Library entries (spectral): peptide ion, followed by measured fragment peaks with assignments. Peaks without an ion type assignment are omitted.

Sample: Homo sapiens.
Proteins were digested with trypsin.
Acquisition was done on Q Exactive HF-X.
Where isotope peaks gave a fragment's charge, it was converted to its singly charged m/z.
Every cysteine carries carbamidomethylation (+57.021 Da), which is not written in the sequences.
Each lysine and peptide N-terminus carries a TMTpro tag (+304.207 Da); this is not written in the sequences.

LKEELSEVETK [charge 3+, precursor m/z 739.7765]
305.2143 64 whole tag
390.3041 12 a1
418.2990 40 b1
451.3207 100 y1
552.3685 62 y2
663.4009 8 y3-H2O
681.4118 49 y3
710.4202 16 b7-H2O++
780.4809 28 y4
891.5131 6 y5-H2O
900.5192 8 y10++
909.5251 12 y5
979.6451 13 b3
996.5554 29 y6
1108.6873 61 b4
1109.6376 9 y7
1221.7719 37 b5
1308.8066 21 b6
1409.8517 18 a7
1437.8477 73 b7
1536.9164 23 b8
1665.9579 29 b9
Confidence: high

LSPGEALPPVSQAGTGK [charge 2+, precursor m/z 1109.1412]
294.1811 3 int(PPV)
305.2139 16 whole tag
355.1612 3 int(PGEA)
381.2104 3 int(PPVS)
390.3035 21 a1
418.2987 100 b1
451.3202 7 y1
477.3358 2 a2
487.3211 2 b2-H2O
505.3309 29 b2
508.3417 9 y2
509.2713 3 int(PPVSQ)
580.3095 4 int(PPVSQA)
609.3905 5 y3
659.4050 2 b4
666.4113 11 y4
737.4484 10 y5
760.4529 3 a5
788.4481 17 b5
831.4909 4 a6
859.4852 32 b6
865.5060 3 y6
944.5729 6 a7
952.5388 11 y7
954.5574 2 b7-H2O
972.5693 36 b7
1051.6069 2 y8
1148.6613 10 y9
1227.7023 7 y10-H2O
1245.7129 71 y10
1358.7996 3 y11
1712.9504 3 y15
1799.9865 2 y16
Confidence: high

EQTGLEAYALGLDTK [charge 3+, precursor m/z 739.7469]
136.0758 70 Y immonium
143.1180 9 int(GL-CO)
157.1334 2 int(AL-CO)
171.1130 8 int(GL)
185.1285 4 int(AL)
201.0870 4 int(EA)
207.1130 7 int(AY-CO)
217.0825 2 int(DT)
235.1079 9 int(AY)
242.1500 4 int(ALG)
243.1342 9 int(LE)
286.1396 3 int(GLD)
300.1561 5 int(GLE)
305.2141 11 whole tag
306.1445 3 int(AYA)
314.1718 4 int(LEA)
401.2034 3 int(TGLE)
434.2575 10 b1
451.3203 32 y1
552.3680 34 y2
562.3163 12 b2
645.3524 3 b3-H2O
649.3846 4 y3-H2O
663.3627 14 b3
667.3949 35 y3
702.3746 24 b4-H2O
720.3856 73 b4
780.4806 10 y4
805.4737 5 a5
819.4907 4 y5-H2O
833.4694 69 b5
837.5013 34 y5
934.5159 2 a6
950.5865 8 y6
962.5125 78 b6
1021.6199 4 y7
1033.5490 100 b7
1196.6099 10 b8
1267.6503 7 b9
Confidence: high